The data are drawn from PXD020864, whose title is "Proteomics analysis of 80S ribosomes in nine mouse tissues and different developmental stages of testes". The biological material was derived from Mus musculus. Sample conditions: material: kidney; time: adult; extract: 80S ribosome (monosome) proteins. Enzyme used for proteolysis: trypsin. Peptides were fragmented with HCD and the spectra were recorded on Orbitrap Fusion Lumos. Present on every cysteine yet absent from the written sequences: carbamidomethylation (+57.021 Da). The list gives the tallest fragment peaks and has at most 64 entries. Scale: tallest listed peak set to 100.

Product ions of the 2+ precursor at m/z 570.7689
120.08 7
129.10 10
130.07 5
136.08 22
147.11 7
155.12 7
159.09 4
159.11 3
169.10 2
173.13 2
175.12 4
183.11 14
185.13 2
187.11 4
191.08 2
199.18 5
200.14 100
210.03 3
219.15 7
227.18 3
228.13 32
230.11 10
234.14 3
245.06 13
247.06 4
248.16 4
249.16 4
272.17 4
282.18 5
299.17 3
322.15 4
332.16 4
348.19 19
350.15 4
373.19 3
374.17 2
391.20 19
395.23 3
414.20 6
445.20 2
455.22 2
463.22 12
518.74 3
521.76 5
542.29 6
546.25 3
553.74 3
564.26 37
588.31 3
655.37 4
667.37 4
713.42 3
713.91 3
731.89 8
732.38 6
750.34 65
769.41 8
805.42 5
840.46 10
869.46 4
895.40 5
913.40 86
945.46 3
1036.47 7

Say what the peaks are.
y1 +K 147.11, y2 +S 234.14, y4 +GG 348.19, y5 +D 463.22, y6 +T 564.26, y7 +W 750.34, y8 +Y 913.40, b2 +NL 228.13, b3 +Y 391.20, y1-H2O 129.10, y6-H2O 546.25, y8-H2O 895.40, b3-H2O 373.19, b3-NH3 374.17, a2 200.14, internal-YW-CO 322.15, internal-YW 350.15, imm. Y 136.08, imm. W 159.09

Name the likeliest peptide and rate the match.
  NLYWTDGGSK: almost certain